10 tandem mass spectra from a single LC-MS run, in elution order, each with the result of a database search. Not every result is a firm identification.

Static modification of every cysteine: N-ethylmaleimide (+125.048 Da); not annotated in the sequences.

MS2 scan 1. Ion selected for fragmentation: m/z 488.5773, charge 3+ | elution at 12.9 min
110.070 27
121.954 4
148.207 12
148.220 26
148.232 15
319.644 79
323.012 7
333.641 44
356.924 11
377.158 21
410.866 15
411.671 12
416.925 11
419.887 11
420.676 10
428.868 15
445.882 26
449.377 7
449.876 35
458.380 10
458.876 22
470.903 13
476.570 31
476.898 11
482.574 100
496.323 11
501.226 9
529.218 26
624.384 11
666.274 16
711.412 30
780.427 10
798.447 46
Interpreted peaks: 110.07 imm H | 333.64 b5++ | 377.16 b6++ | 411.67 b7-H2O++ | 420.68 b7++ | 482.57 prec-H2O+++ | 496.32 y4-NH3 | 501.23 a4 | 529.22 b4 | 624.38 y5 | 666.27 b5 | 711.41 y6 | 780.43 y7-H2O | 798.45 y7
Best match: RSCGHSSQ(-17.03)LRPK, probability 30%

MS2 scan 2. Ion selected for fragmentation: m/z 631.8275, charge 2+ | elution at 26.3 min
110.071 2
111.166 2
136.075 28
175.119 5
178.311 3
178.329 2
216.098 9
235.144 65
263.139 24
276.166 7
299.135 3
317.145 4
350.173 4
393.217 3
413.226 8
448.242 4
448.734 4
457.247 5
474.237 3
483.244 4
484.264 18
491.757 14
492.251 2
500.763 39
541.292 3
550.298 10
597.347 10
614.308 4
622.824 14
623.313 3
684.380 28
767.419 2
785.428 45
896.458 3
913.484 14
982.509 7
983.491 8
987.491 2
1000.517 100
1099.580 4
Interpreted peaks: 110.07 imm H | 136.08 imm Y | 175.12 y1 | 216.10 int(SQ) | 235.14 a2 | 263.14 b2 | 276.17 y2 | 299.14 int(SQT-H2O) | 317.15 int(SQT) | 350.17 b3 | 393.22 y7++ | 413.23 y3 | 448.24 y8-H2O++ | 448.73 y8-NH3++ | 457.25 y8++ | 484.26 y4 | 491.76 y9-H2O++ | 492.25 y9-NH3++ | 500.76 y9++ | 541.29 y10-H2O++ | 550.30 y10++ | 597.35 y5 | 622.82 prec-H2O++ | 623.31 prec-NH3++ | 684.38 y6 | 767.42 y7-H2O | 785.43 y7 | 896.46 y8-NH3 | 913.48 y8 | 982.51 y9-H2O | 983.49 y9-NH3 | 987.49 b9 | 1000.52 y9 | 1099.58 y10
Best match: YVSQTSIAHTR, probability 99%

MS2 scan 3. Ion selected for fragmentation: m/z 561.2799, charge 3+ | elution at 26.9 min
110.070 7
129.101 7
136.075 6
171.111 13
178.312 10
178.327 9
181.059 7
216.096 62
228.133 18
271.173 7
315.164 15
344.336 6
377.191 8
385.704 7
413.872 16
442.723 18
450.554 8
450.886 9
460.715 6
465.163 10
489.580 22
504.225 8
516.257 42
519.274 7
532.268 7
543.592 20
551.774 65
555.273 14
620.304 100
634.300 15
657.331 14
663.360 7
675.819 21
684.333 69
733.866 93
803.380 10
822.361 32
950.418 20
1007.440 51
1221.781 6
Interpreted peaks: 110.07 imm H | 216.10 b2 | 228.13 int(QV) | 315.16 b3 | 377.19 y9-NH3++ | 385.70 y9++ | 442.72 y11++ | 489.58 y16+++ | 516.26 y12++ | 532.27 y17+++ | 551.77 y13++ | 555.27 prec-H2O+++ | 620.30 y14++ | 675.82 y15-NH3++ | 684.33 y15++ | 733.87 y16++
Best match: SQVQHAFGGPGGGGGGRR, probability 90%

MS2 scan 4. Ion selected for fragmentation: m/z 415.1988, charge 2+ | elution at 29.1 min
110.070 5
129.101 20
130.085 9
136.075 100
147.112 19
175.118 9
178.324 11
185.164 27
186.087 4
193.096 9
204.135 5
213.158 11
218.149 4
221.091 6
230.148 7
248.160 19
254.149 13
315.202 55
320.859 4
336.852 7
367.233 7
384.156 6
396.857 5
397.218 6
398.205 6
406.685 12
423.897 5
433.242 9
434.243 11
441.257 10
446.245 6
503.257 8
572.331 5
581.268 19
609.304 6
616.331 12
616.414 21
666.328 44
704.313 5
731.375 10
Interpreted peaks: 129.10 y1-H2O | 130.09 y1-NH3 | 136.08 imm Y | 147.11 y1 | 193.10 a2 | 218.15 y2 | 221.09 b2 | 315.20 y3 | 384.16 b3 | 406.69 prec-NH3++ | 446.25 y4 | 609.30 y5 | 666.33 y6
Best match: YGYMPAK, probability 99%

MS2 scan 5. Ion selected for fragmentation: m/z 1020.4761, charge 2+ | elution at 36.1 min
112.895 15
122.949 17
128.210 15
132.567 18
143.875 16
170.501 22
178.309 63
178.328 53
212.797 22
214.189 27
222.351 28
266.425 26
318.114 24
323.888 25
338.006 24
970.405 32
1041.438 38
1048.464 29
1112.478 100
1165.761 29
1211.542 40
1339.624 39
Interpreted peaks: 970.41 y8 | 1041.44 y9 | 1112.48 y10 | 1211.54 y11 | 1339.62 y12
Best match: TLTEQQQVAASM(+15.99)MTNSQR, probability 30%; else TLTEQQQVAASMM(+15.99)TNSQR, probability 30%; else TLTEQQQVASSMMTNSQR, probability 30%

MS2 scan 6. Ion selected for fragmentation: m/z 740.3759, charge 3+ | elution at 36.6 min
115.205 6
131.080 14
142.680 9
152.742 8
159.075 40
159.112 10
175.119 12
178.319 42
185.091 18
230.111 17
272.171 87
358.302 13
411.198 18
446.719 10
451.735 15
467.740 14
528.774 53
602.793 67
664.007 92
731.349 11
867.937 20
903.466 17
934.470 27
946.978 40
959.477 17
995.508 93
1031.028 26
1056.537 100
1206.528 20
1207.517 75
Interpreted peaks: 131.08 a2 | 159.08 b2 | 175.12 y1 | 185.09 int(PS) | 230.11 b3 | 451.74 y9++ | 528.77 y11++ | 664.01 y20+++ | 867.94 y17++ | 903.47 y18++ | 946.98 y19++ | 959.48 y10 | 995.51 y20++ | 1031.03 y21++ | 1056.54 y11
Best match: SAAPSATQQAHLPGPSSQGVATR, probability 90%

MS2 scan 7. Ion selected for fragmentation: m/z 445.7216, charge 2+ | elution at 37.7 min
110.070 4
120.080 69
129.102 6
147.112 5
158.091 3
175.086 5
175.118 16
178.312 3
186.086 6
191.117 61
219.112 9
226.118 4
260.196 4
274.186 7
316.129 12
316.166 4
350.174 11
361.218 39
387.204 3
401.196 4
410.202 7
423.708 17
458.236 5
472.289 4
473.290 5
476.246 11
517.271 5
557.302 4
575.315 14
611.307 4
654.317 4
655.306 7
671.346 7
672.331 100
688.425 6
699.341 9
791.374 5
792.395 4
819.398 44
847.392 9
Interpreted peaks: 120.08 imm F | 158.09 y1-NH3 | 175.12 y1 | 191.12 a2 | 219.11 b2 | 274.19 y2 | 316.13 b3 | 361.22 y3 | 401.20 y7-H2O++ | 410.20 y7++ | 458.24 y4-H2O | 476.25 y4 | 557.30 y5-H2O | 575.32 y5 | 654.32 y6-H2O | 655.31 y6-NH3 | 672.33 y6 | 819.40 y7
Best match: AFN(-17.03)VDSVR, probability 90%

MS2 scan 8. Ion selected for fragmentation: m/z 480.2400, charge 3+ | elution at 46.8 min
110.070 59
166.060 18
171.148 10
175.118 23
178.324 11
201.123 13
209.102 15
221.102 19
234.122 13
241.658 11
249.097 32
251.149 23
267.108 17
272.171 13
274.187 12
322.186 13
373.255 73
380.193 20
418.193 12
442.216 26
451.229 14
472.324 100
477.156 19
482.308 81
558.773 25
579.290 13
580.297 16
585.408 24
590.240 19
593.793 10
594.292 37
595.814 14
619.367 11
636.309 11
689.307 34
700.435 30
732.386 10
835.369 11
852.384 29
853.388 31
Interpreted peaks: 110.07 imm H | 175.12 y1 | 221.10 a2 | 241.66 y4++ | 249.10 b2 | 272.17 y2 | 477.16 b3 | 482.31 y4 | 590.24 b4 | 595.81 y9++ | 619.37 y5 | 689.31 b5
Best match: (-18.01)-EHCIVMHPLPR, probability 40%

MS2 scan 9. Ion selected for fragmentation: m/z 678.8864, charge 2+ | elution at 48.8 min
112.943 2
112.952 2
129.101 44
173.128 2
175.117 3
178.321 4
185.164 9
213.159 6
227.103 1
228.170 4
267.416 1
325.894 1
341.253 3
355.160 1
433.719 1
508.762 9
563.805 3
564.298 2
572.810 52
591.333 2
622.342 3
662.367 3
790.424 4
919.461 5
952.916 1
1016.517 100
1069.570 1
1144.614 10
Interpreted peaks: 175.12 y1 | 185.16 a2 | 213.16 b2 | 227.10 int(PE) | 228.17 int(VK) | 341.25 b3 | 355.16 int(PEQ) | 508.76 y9++ | 563.81 y10-H2O++ | 564.30 y10-NH3++ | 572.81 y10++ | 591.33 y5 | 622.34 y11++ | 662.37 y6 | 790.42 y7 | 919.46 y8 | 1016.52 y9 | 1069.57 b10 | 1144.61 y10
Best match: IVKPEQAAMTIR, probability 99%

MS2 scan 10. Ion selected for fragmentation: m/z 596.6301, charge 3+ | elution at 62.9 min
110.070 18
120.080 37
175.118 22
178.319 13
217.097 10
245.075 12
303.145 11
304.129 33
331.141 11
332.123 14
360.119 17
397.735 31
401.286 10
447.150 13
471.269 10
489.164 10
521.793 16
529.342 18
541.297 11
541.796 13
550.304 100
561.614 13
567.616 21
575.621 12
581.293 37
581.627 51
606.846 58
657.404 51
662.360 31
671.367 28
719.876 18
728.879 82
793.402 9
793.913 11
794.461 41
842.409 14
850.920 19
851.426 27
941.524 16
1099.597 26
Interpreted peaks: 110.07 imm H | 120.08 imm F | 175.12 y1 | 245.08 int(DE) | 304.13 a3 | 332.12 b3 | 397.74 y6++ | 401.29 y3 | 447.15 b4 | 471.27 y7++ | 521.79 y8++ | 529.34 y4 | 541.30 y9-H2O++ | 541.80 y9-NH3++ | 550.30 y9++ | 606.85 y10++ | 657.40 y5 | 662.36 y11-H2O++ | 671.37 y11++ | 719.88 y12-H2O++ | 728.88 y12++ | 793.40 y13-H2O++ | 794.46 y6 | 941.52 y7 | 1099.60 y9
Best match: N(-17.03)SFDEIGTFHQQILR, probability 70%

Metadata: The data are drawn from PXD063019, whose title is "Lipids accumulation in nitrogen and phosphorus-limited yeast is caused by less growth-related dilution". Species in the dataset: Yarrowia lipolytica and Rhodotorula toruloides. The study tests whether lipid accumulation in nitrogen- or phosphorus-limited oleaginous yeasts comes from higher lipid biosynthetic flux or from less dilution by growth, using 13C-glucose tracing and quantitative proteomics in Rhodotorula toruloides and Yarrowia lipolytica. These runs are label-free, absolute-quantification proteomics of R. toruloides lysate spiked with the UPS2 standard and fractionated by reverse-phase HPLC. Recorded for this sample: strain: IFO0880; material: cells; method: label-free data-dependent acquisition, Orbitrap Fusion Lumos. The proteins underwent trypsin digestion. Fragmentation type: HCD.